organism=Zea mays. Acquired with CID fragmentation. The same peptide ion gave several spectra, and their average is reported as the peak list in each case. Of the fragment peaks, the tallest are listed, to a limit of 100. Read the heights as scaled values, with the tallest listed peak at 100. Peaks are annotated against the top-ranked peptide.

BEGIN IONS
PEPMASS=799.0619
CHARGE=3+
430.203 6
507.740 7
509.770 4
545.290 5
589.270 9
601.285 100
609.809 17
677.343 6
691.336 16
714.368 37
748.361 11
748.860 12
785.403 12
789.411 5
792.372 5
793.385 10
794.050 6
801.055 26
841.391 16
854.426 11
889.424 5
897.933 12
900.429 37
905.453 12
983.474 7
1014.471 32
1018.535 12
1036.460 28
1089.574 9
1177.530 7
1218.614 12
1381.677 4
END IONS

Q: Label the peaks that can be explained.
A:
mz,ion
601.29,y(5)
714.37,y(6) +I
785.40,y(7) +A
900.43,y(8) +N(+0.98)
1014.47,y(9) +N
507.74,y(9)++
1177.53,y(10) +Y
589.27,y(10)++
983.47,y(17)++
430.20,b(4)
792.37,b(7) +PHQ
905.45,b(8) +I
1018.54,b(9) +I
509.77,b(9)++
1089.57,b(10) +A
545.29,b(10)++
1218.61,b(11) +E
609.81,b(11)++
1381.68,b(12) +Y
691.34,b(12)++
748.36,b(13)++ +N
841.39,b(15)++ +N(+0.98)A
897.93,b(16)++ +I
889.42,b(16)-NH3++
748.86,b(13)++ isotope

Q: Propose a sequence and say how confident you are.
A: GMLQPHQIIAEYNN(+0.98)AIPEAER
ID confidence: 0.95

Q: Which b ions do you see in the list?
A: b4, b7, b8, b9, b10, b11, b12, b13, b15 and b16.